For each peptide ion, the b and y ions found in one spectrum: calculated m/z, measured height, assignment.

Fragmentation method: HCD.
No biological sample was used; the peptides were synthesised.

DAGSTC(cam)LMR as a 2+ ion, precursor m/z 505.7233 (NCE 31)
ion 175.119: 18.0 = y1; ion 187.071: 32.6 = b2;
ion 244.093: 13.8 = b3; ion 306.159: 8.8 = y2;
ion 419.243: 14.4 = y3; ion 579.274: 27.9 = y4;
ion 680.322: 45.0 = y5; ion 767.354: 33.9 = y6;
ion 824.375: 100.0 = y7

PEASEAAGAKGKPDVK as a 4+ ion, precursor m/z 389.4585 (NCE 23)
ion 147.113: 7.2 = y1; ion 227.103: 15.8 = b2;
ion 229.634: 7.9 = y4++; ion 246.181: 46.7 = y2;
ion 298.140: 14.8 = b3; ion 300.515: 13.1 = y9+++;
ion 324.194: 36.5 = y10+++; ion 347.873: 18.5 = y11+++;
ion 386.240: 5.6 = y7++; ion 419.898: 6.0 = y13+++;
ion 421.758: 10.2 = y8++; ion 437.218: 21.4 = b14+++;
ion 443.577: 17.0 = y14+++; ion 450.269: 100.0 = y9++;
ion 458.261: 7.8 = y4; ion 470.240: 2.4 = b15+++;
ion 485.788: 97.4 = y10++; ion 514.214: 45.9 = b5;
ion 521.306: 45.8 = y11++; ion 549.283: 3.0 = b12++;
ion 585.251: 38.8 = b6; ion 585.828: 13.4 = y12++;
ion 629.344: 23.0 = y13++; ion 643.377: 6.5 = y6;
ion 664.862: 2.3 = y14++

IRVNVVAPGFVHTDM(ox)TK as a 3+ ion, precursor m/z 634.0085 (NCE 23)
ion 147.113: 5.8 = y1; ion 248.160: 2.8 = y2;
ion 291.690: 2.1 = b5++; ion 341.224: 10.3 = b6++;
ion 374.668: 38.8 = y6++; ion 376.742: 11.2 = b7++;
ion 395.196: 6.4 = y3; ion 424.203: 12.5 = y7++;
ion 425.269: 1.7 = b8++; ion 453.780: 1.9 = b9++;
ion 497.737: 4.7 = y8++; ion 510.223: 6.7 = y4;
ion 527.314: 15.4 = b10++; ion 574.774: 100.0 = y10++;
ion 576.848: 8.0 = b11++; ion 582.372: 20.7 = b5;
ion 610.292: 24.3 = y11++; ion 611.271: 24.5 = y5;
ion 645.378: 25.6 = b12++; ion 681.441: 22.8 = b6;
ion 695.901: 7.7 = b13++; ion 748.329: 41.2 = y6;
ion 752.478: 75.0 = b7; ion 815.917: 3.0 = y15++;
ion 826.932: 6.1 = b15++; ion 847.398: 12.1 = y7;
ion 877.456: 6.7 = b16++; ion 906.552: 11.0 = b9;
ion 994.466: 2.6 = y8; ion 1051.488: 5.7 = y9;
ion 1053.620: 17.2 = b10; ion 1148.541: 19.7 = y10;
ion 1152.689: 17.1 = b11; ion 1219.578: 7.1 = y11

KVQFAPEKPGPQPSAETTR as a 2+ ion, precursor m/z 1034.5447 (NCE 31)
ion 175.119: 5.6 = y1; ion 276.167: 2.6 = y2;
ion 356.229: 6.7 = b3; ion 377.214: 8.4 = y3;
ion 503.298: 8.5 = b4; ion 506.257: 2.9 = y4;
ion 570.786: 4.2 = y11++; ion 574.335: 51.4 = b5;
ion 577.294: 2.1 = y5; ion 634.833: 3.2 = y12++;
ion 747.881: 15.0 = y14++; ion 761.379: 14.7 = y7;
ion 783.400: 7.3 = y15++; ion 800.430: 7.9 = b7;
ion 856.934: 4.9 = y16++; ion 920.963: 18.1 = y17++;
ion 928.525: 21.6 = b8; ion 970.497: 13.9 = y18++;
ion 986.490: 6.4 = y9; ion 1043.512: 8.0 = y10;
ion 1082.599: 2.0 = b10; ion 1140.564: 100.0 = y11;
ion 1268.659: 17.5 = y12; ion 1307.711: 7.3 = b12;
ion 1397.702: 4.2 = y13; ion 1494.755: 97.7 = y14;
ion 1565.792: 20.8 = y15; ion 1712.860: 10.7 = y16;
ion 1840.919: 1.6 = y17

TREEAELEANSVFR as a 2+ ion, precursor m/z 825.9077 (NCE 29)
ion 175.119: 100.0 = y1; ion 258.156: 29.1 = b2;
ion 322.187: 16.8 = y2; ion 387.199: 17.2 = b3;
ion 421.256: 7.2 = y3; ion 479.727: 19.3 = b8++;
ion 508.288: 13.6 = y4; ion 515.246: 7.5 = b9++;
ion 516.241: 48.4 = b4; ion 572.267: 6.1 = b10++;
ion 587.278: 6.4 = b5; ion 615.784: 15.2 = b11++;
ion 622.331: 7.3 = y5; ion 693.368: 94.2 = y6;
ion 716.321: 55.6 = b6; ion 775.384: 24.5 = y13++;
ion 822.410: 56.6 = y7; ion 829.405: 23.7 = b7;
ion 935.495: 80.4 = y8; ion 958.448: 81.3 = b8;
ion 1029.485: 21.3 = b9; ion 1064.537: 48.2 = y9;
ion 1135.574: 83.4 = y10; ion 1230.560: 30.2 = b11;
ion 1264.617: 32.3 = y11; ion 1329.628: 28.3 = b12;
ion 1393.659: 82.0 = y12; ion 1476.697: 33.5 = b13

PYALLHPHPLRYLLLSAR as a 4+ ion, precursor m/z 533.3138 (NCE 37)
ion 175.119: 16.0 = y1; ion 261.123: 5.6 = b2;
ion 332.160: 8.3 = b3; ion 348.197: 10.8 = b6++;
ion 445.245: 7.1 = b4; ion 446.938: 2.9 = y11+++;
ion 479.289: 2.6 = y12+++; ion 524.976: 3.9 = y13+++;
ion 552.848: 3.9 = y9++; ion 558.329: 3.3 = b5;
ion 601.374: 48.5 = y10++; ion 624.044: 7.8 = y16+++;
ion 669.904: 12.1 = y11++; ion 678.398: 4.6 = y17+++;
ion 718.430: 100.0 = y12++; ion 786.960: 21.2 = y13++;
ion 843.502: 6.1 = y14++; ion 900.044: 3.0 = y15++;
ion 935.562: 3.4 = y16++

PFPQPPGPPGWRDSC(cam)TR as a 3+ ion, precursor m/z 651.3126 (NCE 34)
ion 175.119: 12.9 = y1; ion 245.128: 7.7 = b2;
ion 470.240: 1.3 = b4; ion 523.229: 8.6 = y4;
ion 567.759: 2.5 = y9++; ion 616.285: 3.0 = y10++;
ion 638.256: 1.8 = y5; ion 644.796: 8.5 = y11++;
ion 693.323: 35.2 = y12++; ion 721.367: 1.7 = b7;
ion 741.849: 100.0 = y13++; ion 805.878: 3.6 = y14++;
ion 818.420: 2.1 = b8; ion 854.405: 36.2 = y15++;
ion 927.939: 4.2 = y16++

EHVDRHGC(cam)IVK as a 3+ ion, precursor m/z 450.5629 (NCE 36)
ion 147.113: 100.0 = y1; ion 246.181: 28.3 = y2;
ion 267.109: 81.1 = b2; ion 366.177: 15.5 = b3;
ion 416.196: 19.1 = b7++; ion 435.242: 8.5 = y7++;
ion 492.756: 11.4 = y8++; ion 496.212: 57.6 = b8++;
ion 519.296: 3.2 = y4; ion 542.290: 32.0 = y9++;
ion 576.317: 10.1 = y5; ion 610.819: 3.8 = y10++;
ion 713.376: 3.1 = y6; ion 774.364: 3.2 = b6;
ion 984.504: 2.9 = y8

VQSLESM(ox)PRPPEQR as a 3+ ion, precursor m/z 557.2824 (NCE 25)
ion 175.119: 0.2 = y1; ion 228.134: 18.3 = b2;
ion 303.178: 2.2 = y2; ion 315.166: 2.7 = b3;
ion 428.250: 0.2 = b4; ion 440.243: 2.0 = y7++;
ion 513.761: 0.7 = y8++; ion 557.277: 24.8 = y9++;
ion 621.798: 8.6 = y10++; ion 626.326: 0.5 = y5;
ion 678.340: 9.8 = y11++; ion 721.856: 100.0 = y12++;
ion 785.886: 4.3 = y13++; ion 791.360: 0.2 = b7

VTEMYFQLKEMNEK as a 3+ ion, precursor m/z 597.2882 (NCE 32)
ion 147.113: 29.3 = y1; ion 201.123: 62.5 = b2;
ion 261.123: 2.5 = y4++; ion 276.155: 7.4 = y2;
ion 330.166: 10.4 = b3; ion 389.692: 1.7 = y6++;
ion 390.198: 24.0 = y3; ion 446.234: 2.9 = y7++;
ion 510.263: 10.0 = y8++; ion 521.239: 29.7 = y4;
ion 583.797: 62.5 = y9++; ion 650.281: 43.6 = y5;
ion 665.329: 91.7 = y10++; ion 730.849: 100.0 = y11++;
ion 778.376: 68.7 = y6; ion 795.371: 92.1 = y12++;
ion 845.894: 87.5 = y13++; ion 891.460: 62.0 = y7;
ion 1019.519: 41.8 = y8; ion 1166.587: 49.0 = y9;
ion 1329.651: 22.1 = y10; ion 1460.691: 8.0 = y11